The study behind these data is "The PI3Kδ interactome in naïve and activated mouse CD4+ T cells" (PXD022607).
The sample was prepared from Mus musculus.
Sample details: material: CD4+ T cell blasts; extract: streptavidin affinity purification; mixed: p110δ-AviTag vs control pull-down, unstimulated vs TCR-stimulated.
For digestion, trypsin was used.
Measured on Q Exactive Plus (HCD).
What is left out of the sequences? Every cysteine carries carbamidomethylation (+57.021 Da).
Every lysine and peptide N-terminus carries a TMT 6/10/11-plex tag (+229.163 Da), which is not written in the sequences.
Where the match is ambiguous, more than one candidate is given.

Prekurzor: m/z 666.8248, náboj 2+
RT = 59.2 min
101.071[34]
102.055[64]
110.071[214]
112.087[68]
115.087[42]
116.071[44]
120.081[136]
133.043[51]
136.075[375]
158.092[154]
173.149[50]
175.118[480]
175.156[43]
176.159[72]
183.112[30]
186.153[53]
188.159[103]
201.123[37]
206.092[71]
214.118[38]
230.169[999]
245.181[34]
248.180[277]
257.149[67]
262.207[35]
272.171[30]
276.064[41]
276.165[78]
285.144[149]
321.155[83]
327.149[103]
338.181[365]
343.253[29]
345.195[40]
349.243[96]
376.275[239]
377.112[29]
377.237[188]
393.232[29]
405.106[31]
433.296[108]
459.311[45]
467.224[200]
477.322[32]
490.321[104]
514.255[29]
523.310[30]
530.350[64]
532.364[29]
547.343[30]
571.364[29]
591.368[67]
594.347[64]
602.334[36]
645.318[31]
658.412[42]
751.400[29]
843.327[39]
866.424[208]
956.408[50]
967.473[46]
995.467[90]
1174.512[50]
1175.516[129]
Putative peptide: FLTCDEYR
Assignment confidence: 99%
Monoisotopic mass: 1331.6383 Da | Error: -2.4 ppm | Share of listed intensity explained: 59% | From protein: Inositol 1,4,5-trisphosphate-gated calcium channel ITPR3 (Itpr3, P70227) | Order not fixed by the main ion series: none
Peaks accounted for: 102.055: imm E | 112.087: imm R-NH3 | 120.081: imm F | 133.043: imm C(cam) | 136.075: imm Y | 158.092: y1-NH3+ | 175.118: y1+ | 230.169: whole tag | 321.155: y2-NH3+ | 338.181: y2+ | 349.243: a1+ | 377.112: int TCD | 377.237: b1+ | 405.106: int CDE | 467.224: y3+ | 490.321: b2+ | 591.368: b3+ | 751.400: b4+ | 843.327: y6+ | 866.424: b5+ | 956.408: y7+ | 967.473: a6+ | 995.467: b6+